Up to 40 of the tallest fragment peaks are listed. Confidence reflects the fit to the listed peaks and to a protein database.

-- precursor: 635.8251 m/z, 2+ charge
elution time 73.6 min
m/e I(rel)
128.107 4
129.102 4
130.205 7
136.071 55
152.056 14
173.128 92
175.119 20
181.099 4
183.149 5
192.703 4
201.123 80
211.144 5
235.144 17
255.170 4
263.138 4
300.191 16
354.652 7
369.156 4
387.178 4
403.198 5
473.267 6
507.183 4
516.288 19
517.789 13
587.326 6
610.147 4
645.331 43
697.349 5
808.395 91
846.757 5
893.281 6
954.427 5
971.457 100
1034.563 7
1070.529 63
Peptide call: SIVYYELNNR, probability 0.99
PTMs: none
Chemical formula: C57H87N15O18
Error: +0.2 ppm
Explained intensity: 75%
Backbone bonds with an ion: 6 of 9
Observed mass: 1269.636 Da
Cleavage: one end was not made by the enzyme
Ion assignments: 971.457 (y7) | 173.128 (a2) | 808.395 (y6) | 201.123 (b2) | 1070.529 (y8) | 645.331 (y5) | 175.119 (y1) | 516.288 (y4) | 235.144 (internal-VY-CO) | 300.191 (b3) | 954.427 (y7-NH3) | 263.138 (internal-VY)

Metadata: Biological source: Homo sapiens. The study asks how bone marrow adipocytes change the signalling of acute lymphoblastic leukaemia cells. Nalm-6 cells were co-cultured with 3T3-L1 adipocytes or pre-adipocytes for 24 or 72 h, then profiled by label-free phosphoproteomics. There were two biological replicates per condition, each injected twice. Recorded for this sample: strain: Nalm-6; material: leukaemia cells isolated from co-culture; health: acute lymphoblastic leukaemia; medium: RPMI 1640 with 10% FBS; extract: phosphopeptides (TiO2 enrichment). The peptides come from proteins digested with trypsin. Instrument = Q Exactive.